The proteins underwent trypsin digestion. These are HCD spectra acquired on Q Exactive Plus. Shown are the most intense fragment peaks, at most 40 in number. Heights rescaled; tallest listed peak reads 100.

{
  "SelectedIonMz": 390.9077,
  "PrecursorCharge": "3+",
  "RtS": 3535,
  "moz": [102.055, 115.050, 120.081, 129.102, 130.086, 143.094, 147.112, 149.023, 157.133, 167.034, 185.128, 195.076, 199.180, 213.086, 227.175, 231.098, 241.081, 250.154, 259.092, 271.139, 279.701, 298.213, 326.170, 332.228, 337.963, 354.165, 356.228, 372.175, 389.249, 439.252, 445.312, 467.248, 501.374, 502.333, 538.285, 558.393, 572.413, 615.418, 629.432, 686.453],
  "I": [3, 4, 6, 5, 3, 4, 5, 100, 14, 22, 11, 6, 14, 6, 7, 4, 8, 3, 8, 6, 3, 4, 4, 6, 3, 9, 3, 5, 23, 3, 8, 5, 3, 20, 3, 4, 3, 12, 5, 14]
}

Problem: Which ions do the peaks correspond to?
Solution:
| m/z | ion |
|---|---|
| 389.249 | y2 |
| 502.333 | y3 |
| 686.453 | y5 |
| 615.418 | y4 |
| 354.165 | b3-H2O |
| 259.092 | b2 |
| 241.081 | b2-H2O |
| 467.248 | b4-H2O |
| 147.112 | y1 |
| 372.175 | b3 |
| 129.102 | y1-H2O |
| 298.213 | internal ILA |
| 231.098 | a2 |
| 102.055 | a1 |
| 130.086 | y1-NH3 |
| 538.285 | b5-H2O |

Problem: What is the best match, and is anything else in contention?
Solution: EEILALIK(gg)K
How sure: firm